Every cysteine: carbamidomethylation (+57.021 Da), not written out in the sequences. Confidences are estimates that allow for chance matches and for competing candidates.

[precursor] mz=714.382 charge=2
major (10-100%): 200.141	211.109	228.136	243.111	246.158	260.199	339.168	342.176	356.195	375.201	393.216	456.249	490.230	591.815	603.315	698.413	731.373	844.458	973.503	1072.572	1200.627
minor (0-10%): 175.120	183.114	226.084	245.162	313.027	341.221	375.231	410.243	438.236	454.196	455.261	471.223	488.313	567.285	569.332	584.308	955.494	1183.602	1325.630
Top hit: INQVELQLDEAR
Assignment confidence: 99%
Modified residues: none; Theoretical neutral mass: 1426.7416 Da; Bonds covered: 10 of 11; From protein: SH3 domain-binding protein 5-like (SH3BP5L, Q7L8J4); Position in protein: 74-85; Taxon: Homo sapiens; Measured neutral mass: 1426.749 Da; Residues whose order the peaks leave open: I1-N2
Peak annotations:
175.120  y1
200.141  a2
211.109  b2-NH3
228.136  b2
243.111  int(NQ)
246.158  y2
339.168  b3-NH3
356.195  b3
375.201  y3
438.236  b4-NH3
455.261  b4
471.223  int(NQVE)
490.230  y4
567.285  b5-NH3
584.308  b5
591.815  y10-H2O(2+)
603.315  y5
731.373  y6
844.458  y7
955.494  y8-H2O
973.503  y8
1072.572  y9
1183.602  y10-NH3
1200.627  y10

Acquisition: The sample under study is from Homo sapiens. Tandem mass spectra were obtained by HCD.